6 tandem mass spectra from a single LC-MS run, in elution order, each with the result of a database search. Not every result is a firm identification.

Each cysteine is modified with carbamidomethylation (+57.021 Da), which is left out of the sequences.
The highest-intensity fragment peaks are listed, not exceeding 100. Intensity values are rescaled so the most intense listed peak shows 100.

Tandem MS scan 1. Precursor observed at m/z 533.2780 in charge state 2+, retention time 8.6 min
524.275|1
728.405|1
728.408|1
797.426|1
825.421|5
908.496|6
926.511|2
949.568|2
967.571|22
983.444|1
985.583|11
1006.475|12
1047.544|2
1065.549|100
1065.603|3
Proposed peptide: RQGDHLSPGV, probability 0.60
Labelled peaks:
* 524.275 = p-H2O++
* 1065.549 = p

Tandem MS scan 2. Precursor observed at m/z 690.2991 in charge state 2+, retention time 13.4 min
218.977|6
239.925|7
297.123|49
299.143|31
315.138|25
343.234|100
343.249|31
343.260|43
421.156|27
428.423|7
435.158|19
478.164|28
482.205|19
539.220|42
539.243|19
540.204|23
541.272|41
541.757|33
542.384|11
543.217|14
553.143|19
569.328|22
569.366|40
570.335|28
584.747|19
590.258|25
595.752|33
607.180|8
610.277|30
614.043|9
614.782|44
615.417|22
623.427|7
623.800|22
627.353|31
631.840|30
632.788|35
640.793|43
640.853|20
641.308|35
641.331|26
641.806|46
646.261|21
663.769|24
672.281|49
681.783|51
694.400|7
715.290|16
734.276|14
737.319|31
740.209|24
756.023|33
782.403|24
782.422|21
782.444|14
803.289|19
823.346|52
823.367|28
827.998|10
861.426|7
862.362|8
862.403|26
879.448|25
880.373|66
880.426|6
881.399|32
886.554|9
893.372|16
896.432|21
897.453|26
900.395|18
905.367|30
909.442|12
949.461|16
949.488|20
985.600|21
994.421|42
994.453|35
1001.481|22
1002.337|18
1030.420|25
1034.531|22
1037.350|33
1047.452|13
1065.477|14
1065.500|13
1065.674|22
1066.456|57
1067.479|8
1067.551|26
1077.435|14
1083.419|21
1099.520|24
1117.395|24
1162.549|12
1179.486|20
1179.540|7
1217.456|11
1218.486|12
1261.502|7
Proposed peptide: EANANGSS(ph)PEPVK, probability 0.85; alternatively EANANGS(ph)SPEPVK, probability 0.15
PTMs: phosphorylation on S8 | Chemical formula: C53H87N16O25P | Precursor error: +5.1 ppm | Intensity explained: 30% | Taxon: Homo sapiens
Labelled peaks for the first candidate:
* 297.123 = b3-H2O
* 343.234 = y3
* 482.205 = b5-H2O
* 539.220 = b6-H2O
* 540.204 = b6-NH3
* 541.272 = y11-H3PO4++
* 569.328 = y5
* 590.258 = y11++
* 641.308 = p-H3PO4++
* 641.806 = p-H3PO4++ isotope
* 681.783 = p-NH3++
* 782.403 = y8-H3PO4
* 823.367 = y7
* 862.362 = y8-H2O
* 880.373 = y8
* 896.432 = y9-H3PO4
* 994.421 = y9
* 1037.350 = b10
* 1047.452 = y10-H2O
* 1065.477 = y10
* 1117.395 = b11-NH3
* 1179.486 = y11

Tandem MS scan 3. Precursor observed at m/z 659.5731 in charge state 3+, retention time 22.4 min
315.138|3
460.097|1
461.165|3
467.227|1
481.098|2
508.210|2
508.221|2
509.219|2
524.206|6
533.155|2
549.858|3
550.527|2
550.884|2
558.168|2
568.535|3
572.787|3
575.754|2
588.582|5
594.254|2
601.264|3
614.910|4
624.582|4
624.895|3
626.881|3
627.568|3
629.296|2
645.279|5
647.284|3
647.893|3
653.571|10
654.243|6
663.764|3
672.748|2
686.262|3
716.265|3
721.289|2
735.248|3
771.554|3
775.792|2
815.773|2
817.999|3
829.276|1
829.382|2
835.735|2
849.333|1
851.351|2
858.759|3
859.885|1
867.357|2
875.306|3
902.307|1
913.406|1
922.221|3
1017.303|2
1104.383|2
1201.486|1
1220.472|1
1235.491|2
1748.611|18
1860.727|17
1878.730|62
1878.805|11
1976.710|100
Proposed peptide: DLTHS(ph)DSESS(ph)LHMSDR, probability 0.30; alternatively DLTHS(ph)DSES(ph)SLHMSDR, probability 0.20; alternatively DLTHSDSES(ph)S(ph)LHMSDR, probability 0.15; alternatively DLTHSDS(ph)ESS(ph)LHMSDR, probability 0.10
Labelled peaks for the first candidate:
* 467.227 = b4
* 508.221 = y4
* 549.858 = y13+++
* 645.279 = y5
* 653.571 = p-H2O+++
* 686.262 = b12-H3PO4++
* 735.248 = b12++
* 815.773 = y13-NH3++
* 867.357 = b8-H3PO4
* 1748.611 = y14
* 1976.710 = p

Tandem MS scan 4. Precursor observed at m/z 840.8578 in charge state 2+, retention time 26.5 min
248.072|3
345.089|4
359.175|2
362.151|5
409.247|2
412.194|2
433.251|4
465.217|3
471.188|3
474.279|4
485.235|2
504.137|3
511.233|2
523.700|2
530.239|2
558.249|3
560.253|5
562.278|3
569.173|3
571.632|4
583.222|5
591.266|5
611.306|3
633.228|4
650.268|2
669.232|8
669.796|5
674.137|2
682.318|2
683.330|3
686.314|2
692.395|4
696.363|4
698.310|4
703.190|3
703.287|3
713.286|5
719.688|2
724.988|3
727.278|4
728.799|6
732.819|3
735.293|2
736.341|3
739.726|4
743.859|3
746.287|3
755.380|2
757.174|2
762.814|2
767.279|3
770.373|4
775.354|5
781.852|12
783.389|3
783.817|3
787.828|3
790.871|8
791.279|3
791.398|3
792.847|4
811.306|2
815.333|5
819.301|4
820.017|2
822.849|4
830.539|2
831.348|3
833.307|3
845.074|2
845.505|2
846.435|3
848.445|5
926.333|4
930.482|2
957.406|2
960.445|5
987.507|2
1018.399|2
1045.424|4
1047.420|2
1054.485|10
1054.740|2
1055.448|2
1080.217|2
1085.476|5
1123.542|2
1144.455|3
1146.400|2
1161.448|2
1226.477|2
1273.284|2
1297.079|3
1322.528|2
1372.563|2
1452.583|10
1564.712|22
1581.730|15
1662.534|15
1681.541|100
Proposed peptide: VQMTS(ph)PSSTGSPM(ox)FK, probability 0.65; alternatively VQMT(ph)SPSSTGSPM(ox)FK, probability 0.25
Taxon: Homo sapiens
Labelled peaks for the first candidate:
* 359.175 = b3
* 682.318 = y6
* 727.278 = y13++
* 811.306 = b7
* 1054.485 = y10
* 1322.528 = y12

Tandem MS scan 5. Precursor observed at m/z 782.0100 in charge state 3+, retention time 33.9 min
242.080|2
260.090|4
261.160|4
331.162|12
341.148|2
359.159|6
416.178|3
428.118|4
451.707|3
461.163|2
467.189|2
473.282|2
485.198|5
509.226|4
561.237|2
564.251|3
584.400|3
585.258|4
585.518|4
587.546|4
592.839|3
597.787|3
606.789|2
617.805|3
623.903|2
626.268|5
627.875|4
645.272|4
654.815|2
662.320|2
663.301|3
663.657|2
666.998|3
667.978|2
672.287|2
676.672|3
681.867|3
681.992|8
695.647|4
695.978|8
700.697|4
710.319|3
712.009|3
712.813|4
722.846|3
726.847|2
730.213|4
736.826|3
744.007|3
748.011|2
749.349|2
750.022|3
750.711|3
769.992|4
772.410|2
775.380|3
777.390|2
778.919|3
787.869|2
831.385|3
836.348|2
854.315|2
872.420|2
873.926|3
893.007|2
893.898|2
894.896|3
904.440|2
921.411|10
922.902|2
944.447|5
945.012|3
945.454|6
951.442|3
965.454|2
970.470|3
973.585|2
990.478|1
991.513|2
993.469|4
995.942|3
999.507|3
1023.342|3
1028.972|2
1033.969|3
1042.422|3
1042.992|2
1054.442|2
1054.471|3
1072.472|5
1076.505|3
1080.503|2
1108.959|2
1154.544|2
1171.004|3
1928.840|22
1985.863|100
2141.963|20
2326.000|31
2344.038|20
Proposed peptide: DSGVGSGLEAQESWERLS(ph)DGGK, probability 0.80; alternatively DSGVGSGLEAQES(ph)WERLSDGGK, probability 0.10
Taxon: Homo sapiens
Labelled peaks for the first candidate:
* 242.080 = b3-H2O
* 260.090 = b3
* 261.160 = y3
* 331.162 = a4
* 341.148 = b4-H2O
* 359.159 = b4
* 416.178 = b5
* 485.198 = b6-H2O
* 564.251 = y9++
* 672.287 = y11++
* 695.647 = y19+++
* 695.978 = y19+++ isotope
* 722.846 = y13-H3PO4++
* 749.349 = p-H3PO4+++
* 836.348 = y14++
* 872.420 = y16-H3PO4++
* 921.411 = y16++
* 944.447 = y18-H3PO4++
* 1033.969 = y19-H2O++
* 1042.422 = b19++
* 1928.840 = y17
* 1985.863 = y18
* 2141.963 = y20

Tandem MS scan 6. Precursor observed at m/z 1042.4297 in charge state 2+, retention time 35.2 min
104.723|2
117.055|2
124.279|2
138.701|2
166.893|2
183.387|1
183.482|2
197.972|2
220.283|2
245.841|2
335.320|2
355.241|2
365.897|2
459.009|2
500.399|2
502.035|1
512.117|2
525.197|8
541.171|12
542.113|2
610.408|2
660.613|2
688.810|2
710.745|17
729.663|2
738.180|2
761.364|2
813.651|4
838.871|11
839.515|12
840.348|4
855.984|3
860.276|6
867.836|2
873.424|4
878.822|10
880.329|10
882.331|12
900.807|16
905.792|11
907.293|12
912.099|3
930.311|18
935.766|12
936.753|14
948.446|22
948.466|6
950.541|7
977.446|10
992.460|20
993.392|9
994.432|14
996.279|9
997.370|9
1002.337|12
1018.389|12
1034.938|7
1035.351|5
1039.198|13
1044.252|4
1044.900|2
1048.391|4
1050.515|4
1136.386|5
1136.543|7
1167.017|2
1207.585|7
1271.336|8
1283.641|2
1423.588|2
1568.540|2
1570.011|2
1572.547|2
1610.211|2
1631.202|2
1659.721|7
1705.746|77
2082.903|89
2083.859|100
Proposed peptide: EMFPY(ph)EASTPTGISASCR, probability 0.60
Labelled peaks:
* 838.871 = y15++
* 930.311 = b7-H2O
* 948.466 = y9
* 1035.351 = b8
* 1136.386 = b9
* 1136.543 = y11
* 1207.585 = y12
* 2083.859 = p

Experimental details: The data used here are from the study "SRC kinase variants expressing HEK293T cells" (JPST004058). Derived from Homo sapiens. Sample conditions: strain: HEK293T; material: cell lysate; extract: TiO2 phosphopeptide enrichment. Proteolytic enzyme: trypsin.